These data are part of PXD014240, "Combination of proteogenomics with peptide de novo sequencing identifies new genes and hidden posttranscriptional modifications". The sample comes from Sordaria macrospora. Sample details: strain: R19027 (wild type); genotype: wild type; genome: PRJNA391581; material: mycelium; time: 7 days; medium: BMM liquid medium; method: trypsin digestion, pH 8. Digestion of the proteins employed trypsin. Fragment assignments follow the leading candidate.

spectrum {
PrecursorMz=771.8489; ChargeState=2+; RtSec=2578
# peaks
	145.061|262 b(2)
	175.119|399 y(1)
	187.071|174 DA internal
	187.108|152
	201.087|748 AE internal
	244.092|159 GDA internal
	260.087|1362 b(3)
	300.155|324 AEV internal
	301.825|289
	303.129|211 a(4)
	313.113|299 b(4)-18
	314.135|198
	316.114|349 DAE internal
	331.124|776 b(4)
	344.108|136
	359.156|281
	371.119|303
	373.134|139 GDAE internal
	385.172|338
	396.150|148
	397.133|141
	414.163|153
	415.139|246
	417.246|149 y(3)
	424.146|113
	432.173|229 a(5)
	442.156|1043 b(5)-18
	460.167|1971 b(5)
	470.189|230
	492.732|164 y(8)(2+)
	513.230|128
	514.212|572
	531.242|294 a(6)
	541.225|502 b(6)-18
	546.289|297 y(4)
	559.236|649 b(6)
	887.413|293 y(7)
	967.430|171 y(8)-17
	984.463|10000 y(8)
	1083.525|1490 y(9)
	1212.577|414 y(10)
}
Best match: SGDAEVPDPEELER (0.99)
Modified residues: none
Precursor error: -0.8 ppm
Intensity explained: 87%
Cleavages seen: 9 of 13
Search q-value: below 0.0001
Protein: WW domain-containing protein (SMACR_12886, A0A8S8ZYV8)
Stretches of unproven order: S1-G2, D8-E10, L12-E13